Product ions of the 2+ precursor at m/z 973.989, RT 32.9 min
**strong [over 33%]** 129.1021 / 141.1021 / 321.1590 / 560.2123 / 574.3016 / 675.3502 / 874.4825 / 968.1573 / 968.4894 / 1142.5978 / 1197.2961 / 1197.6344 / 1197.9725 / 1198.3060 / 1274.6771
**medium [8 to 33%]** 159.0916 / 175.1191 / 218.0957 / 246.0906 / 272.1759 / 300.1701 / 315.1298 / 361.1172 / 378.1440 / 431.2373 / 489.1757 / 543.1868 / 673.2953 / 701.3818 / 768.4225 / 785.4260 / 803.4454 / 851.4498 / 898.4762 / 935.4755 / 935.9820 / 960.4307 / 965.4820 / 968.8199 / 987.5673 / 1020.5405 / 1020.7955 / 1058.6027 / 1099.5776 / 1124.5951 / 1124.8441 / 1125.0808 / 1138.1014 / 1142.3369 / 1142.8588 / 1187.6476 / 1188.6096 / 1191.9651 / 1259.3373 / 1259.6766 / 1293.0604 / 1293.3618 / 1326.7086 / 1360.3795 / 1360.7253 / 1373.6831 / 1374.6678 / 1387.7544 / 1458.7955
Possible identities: {"NMDQAISEALAKTPGVC[Propionamide]K": "medium"}
Identified fragments: 574.3016 is y5; 1274.6771 is y12; 560.2123 is b5; 321.1590 is y2; 675.3502 is y6; 129.1021 is y1-H2O; 874.4825 is y8; 1058.6027 is y10; 803.4454 is y7; 965.4820 is p-NH3²⁺; 246.0906 is b2; 1387.7544 is y13; 987.5673 is y9; 673.2953 is b6; 489.1757 is b4; 543.1868 is b5-NH3; 1373.6831 is b13; 1187.6476 is y11; 361.1172 is b3; 218.0957 is a2; 1458.7955 is y14; 315.1298 is DQA internal; 851.4498 is y16²⁺; 785.4260 is y7-H2O

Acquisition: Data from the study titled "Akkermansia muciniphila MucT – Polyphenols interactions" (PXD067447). Species: Akkermansia muciniphila ATCC BAA-835. Sample details: strain: MucT (ATCC BAA-835); material: cells; medium: basal medium; treatment: vehicle control; time: 21 h. Digest: trypsin. Fragmentation: HCD; instrument: Orbitrap Exploris 480.